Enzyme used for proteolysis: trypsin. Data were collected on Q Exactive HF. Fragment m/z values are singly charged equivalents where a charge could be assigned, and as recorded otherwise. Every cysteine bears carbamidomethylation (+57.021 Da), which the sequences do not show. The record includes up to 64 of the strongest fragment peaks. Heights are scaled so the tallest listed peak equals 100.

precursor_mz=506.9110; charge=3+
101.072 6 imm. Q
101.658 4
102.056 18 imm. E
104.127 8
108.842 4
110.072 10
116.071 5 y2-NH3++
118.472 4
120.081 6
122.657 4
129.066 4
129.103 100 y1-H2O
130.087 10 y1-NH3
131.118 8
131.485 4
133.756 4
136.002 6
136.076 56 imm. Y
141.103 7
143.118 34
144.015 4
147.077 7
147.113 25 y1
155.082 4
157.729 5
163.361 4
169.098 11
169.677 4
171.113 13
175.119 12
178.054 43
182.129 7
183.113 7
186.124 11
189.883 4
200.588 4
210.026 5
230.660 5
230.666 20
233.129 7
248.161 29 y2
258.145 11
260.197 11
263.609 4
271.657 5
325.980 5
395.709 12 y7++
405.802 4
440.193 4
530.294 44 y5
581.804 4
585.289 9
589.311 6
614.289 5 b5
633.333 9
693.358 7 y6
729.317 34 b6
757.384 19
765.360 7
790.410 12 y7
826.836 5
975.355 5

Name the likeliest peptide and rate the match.
AERQEDPYGPQTK
How sure: 99%

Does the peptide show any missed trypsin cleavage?
The enzyme failed to cut after R3, giving a count of 1.